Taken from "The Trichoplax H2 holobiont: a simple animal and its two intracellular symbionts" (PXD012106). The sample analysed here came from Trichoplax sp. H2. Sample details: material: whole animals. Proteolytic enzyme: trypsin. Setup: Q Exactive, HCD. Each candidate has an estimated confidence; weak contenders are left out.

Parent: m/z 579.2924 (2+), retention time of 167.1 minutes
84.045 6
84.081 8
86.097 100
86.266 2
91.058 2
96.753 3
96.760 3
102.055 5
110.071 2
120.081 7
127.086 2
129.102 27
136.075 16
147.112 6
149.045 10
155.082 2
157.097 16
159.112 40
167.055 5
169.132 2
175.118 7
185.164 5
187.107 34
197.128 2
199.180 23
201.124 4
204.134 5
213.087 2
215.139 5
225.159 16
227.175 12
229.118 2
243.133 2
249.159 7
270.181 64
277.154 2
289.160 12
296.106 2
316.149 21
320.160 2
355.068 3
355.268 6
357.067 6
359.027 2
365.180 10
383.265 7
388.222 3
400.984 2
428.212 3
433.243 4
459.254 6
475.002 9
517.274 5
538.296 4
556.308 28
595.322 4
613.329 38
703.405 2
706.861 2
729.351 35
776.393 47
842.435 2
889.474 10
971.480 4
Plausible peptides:
1. SVELPDLDNR (very high)
PTMs: none; Mass error: -1.9 ppm; Share of listed intensity explained: 38%; Bond coverage: 6 of 9; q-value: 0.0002; Observed mass: 1156.570 Da
Assignments: immonium E-H2O = 84.045; immonium L/I = 86.097; immonium E = 102.055; a2 = 159.112; y1 = 175.118; b2 = 187.107; y2 = 289.160; b3 = 316.149; y6 2+ = 365.180; y4 = 517.274; y6 = 729.351; y7 = 842.435; y8 = 971.480